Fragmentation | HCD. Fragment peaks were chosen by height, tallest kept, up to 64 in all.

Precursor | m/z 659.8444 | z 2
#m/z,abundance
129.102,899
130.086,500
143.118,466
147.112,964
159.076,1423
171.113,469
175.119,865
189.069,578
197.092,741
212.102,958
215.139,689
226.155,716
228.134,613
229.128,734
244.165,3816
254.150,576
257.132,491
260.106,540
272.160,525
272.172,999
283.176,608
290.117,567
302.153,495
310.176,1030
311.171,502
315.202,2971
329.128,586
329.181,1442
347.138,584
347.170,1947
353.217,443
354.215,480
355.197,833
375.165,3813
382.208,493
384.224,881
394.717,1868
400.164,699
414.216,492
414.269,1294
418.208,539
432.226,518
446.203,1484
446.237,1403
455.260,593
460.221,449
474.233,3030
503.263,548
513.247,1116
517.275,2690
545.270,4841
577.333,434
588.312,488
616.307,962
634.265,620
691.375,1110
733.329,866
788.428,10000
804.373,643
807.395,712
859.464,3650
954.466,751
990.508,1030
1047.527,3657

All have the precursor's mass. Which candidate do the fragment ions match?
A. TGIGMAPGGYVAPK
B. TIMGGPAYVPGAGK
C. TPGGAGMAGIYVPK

Best fit: A
How many b and y ions match? 15 for A, 5 for B and 2 for C.

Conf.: 99%
Fragment matches:
y1-H2O 129.102
y1-NH3 130.086
int GI-CO 143.118
y1 147.112
b2 159.076
int GI 171.113
int GM 189.069
int PGG 212.102
y2-H2O 226.155
int GIG 228.134
y2 244.165
b3-H2O 254.150
int GMA 260.106
b3 272.160
int IGM 302.153
b4-H2O 311.171
y3 315.202
b4 329.181
int PGGY 375.165
y8^2 394.717
y4 414.269
a5 432.226
b5 460.221
int PGGYV 474.233
b6-H2O 513.247
int PGGYVA 545.270
y5 577.333
y7 691.375
y8 788.428
y9 859.464
y10 990.508
y11 1047.527